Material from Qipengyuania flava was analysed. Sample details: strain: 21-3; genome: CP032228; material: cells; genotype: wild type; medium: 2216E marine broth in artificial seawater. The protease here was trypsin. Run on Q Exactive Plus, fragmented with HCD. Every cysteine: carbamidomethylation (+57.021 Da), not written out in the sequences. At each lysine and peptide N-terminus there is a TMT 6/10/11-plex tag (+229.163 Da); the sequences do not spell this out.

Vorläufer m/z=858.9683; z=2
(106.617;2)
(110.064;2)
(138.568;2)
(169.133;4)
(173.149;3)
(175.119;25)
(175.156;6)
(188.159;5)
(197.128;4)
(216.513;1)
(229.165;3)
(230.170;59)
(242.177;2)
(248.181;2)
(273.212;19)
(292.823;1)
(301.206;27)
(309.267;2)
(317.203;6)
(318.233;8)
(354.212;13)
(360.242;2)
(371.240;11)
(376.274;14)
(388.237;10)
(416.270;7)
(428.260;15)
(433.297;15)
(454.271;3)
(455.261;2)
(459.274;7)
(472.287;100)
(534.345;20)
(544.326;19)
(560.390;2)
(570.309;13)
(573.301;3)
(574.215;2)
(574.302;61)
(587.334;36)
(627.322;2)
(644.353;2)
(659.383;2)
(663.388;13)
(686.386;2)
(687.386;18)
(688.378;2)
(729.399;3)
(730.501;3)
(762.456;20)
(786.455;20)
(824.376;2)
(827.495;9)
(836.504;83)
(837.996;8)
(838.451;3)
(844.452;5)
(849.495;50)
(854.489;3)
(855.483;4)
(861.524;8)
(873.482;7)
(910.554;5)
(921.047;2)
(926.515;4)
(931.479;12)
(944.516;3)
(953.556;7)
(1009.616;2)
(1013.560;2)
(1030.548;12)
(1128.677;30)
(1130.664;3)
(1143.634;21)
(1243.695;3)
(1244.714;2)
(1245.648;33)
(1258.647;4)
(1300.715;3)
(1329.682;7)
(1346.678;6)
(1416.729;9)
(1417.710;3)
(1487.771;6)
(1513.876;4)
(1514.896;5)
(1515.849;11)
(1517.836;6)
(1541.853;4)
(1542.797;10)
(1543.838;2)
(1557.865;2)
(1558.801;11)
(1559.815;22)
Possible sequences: {"ASADIVSASVDTPVR": "99%"}
Molecular formula: C70[13C]4H126N19[15N]O26
Calculated mass: 1715.9257 Da
Mass error: -2.1 ppm
Explained intensity: 49%
Observed mass: 1715.922 Da
Order not shown by the fragments: V10-D11, P13-V14
Identified fragments: 169.133 = PV-28 internal, 175.119 = y1, 197.128 = PV internal, 230.170 = tag ion, 273.212 = a1, 301.206 = b1, 354.212 = y3-17, 360.242 = a2, 371.240 = y3, 388.237 = b2, 454.271 = y4-18, 455.261 = y4-17, 459.274 = b3, 472.287 = y4, 574.302 = b4, 686.386 = y6, 687.386 = b5, 786.455 = b6, 844.452 = y8, 855.483 = b7-18, 873.482 = b7, 926.515 = b8-18, 931.479 = y9, 944.516 = b8, 1030.548 = y10, 1143.634 = y11, 1245.648 = b11, 1258.647 = y12, 1329.682 = y13, 1346.678 = b12, 1416.729 = y14, 1542.797 = b14